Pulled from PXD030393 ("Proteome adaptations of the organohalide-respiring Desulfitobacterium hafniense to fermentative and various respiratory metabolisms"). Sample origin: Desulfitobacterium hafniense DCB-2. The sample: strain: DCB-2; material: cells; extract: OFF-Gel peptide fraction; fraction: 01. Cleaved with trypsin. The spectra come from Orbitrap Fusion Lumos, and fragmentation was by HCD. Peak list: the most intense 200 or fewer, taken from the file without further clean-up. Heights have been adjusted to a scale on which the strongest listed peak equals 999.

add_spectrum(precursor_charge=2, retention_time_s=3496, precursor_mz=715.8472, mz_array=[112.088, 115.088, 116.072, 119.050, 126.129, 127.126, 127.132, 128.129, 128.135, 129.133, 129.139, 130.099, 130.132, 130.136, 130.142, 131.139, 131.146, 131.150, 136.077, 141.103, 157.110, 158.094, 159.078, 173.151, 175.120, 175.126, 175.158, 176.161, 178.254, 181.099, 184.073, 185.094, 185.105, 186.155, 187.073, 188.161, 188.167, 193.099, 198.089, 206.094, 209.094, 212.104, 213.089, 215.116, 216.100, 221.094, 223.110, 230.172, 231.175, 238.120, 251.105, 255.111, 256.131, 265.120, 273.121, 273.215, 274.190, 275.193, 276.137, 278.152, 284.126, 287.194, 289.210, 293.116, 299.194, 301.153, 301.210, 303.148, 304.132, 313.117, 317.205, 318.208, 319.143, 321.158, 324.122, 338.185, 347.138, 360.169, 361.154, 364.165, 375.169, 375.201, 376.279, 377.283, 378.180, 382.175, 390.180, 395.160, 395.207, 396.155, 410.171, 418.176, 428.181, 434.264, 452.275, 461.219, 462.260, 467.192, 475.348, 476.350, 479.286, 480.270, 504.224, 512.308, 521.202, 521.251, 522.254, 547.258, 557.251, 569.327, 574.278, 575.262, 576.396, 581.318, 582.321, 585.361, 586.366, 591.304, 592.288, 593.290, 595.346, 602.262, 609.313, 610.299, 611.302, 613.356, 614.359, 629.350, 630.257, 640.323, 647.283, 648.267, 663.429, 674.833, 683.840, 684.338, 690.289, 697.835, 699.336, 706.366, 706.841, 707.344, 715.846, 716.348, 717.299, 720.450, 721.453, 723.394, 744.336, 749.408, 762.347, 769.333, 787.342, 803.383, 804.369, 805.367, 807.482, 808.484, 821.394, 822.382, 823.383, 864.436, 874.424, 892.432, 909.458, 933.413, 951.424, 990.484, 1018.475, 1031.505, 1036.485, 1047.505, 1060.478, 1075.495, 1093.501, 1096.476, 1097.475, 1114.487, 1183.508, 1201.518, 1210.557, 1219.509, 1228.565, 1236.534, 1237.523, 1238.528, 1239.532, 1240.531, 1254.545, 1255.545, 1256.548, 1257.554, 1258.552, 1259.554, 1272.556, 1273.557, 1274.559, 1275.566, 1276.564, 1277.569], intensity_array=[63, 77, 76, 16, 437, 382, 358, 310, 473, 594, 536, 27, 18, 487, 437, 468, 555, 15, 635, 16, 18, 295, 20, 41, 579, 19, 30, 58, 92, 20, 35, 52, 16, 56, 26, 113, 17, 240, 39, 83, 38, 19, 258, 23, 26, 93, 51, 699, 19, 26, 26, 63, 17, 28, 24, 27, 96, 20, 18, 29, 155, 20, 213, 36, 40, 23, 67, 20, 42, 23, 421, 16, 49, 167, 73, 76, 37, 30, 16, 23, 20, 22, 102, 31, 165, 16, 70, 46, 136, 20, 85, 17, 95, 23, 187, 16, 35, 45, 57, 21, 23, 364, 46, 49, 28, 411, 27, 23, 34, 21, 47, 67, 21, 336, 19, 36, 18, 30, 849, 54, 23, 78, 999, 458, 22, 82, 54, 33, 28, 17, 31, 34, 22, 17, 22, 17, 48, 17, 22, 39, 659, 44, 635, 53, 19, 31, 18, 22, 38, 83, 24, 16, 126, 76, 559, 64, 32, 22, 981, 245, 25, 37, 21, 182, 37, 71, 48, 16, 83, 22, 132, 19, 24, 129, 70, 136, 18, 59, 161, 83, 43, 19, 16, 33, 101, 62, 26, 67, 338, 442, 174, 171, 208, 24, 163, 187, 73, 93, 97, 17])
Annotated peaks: none made
Interpretation: no reliable match